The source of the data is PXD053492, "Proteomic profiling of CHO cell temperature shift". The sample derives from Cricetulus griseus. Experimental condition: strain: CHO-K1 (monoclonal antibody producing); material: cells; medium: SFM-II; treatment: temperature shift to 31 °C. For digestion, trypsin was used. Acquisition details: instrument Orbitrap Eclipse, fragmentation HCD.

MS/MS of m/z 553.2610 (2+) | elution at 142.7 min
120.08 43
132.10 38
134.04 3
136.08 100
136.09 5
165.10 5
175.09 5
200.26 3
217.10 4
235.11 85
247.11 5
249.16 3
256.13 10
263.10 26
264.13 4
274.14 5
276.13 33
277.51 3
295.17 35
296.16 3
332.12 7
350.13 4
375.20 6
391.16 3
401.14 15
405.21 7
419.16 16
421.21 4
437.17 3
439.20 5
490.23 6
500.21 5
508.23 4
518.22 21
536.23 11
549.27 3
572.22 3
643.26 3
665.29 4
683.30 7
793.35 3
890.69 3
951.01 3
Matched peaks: 136.08 = immonium Y, 235.11 = a2, 120.08 = immonium F, 132.10 = y1, 295.17 = y2, 276.13 = internal-FQ, 263.10 = b2, 518.22 = b5-18, 419.16 = b4-18, 536.23 = b5, 256.13 = internal-SSV-18, 332.12 = b3-18, 683.30 = b6, 405.21 = y3-18, 375.20 = internal-VFQ, 439.20 = internal-FQY, 274.14 = internal-SSV, 508.23 = a5, 665.29 = b6-18, 350.13 = b3, 421.21 = internal-FSSV, 793.35 = b7-18, 437.17 = b4
Sequence: DFSSVFQYL [confident, 99%]
Elemental formula: C53H72N10O16
Monoisotopic mass: 1104.5128 Da
Precursor error: -4.8 ppm
Cleavages seen: 7 of 8
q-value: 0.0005
Observed mass: 1104.507 Da
Peptide ends: one end was not made by the enzyme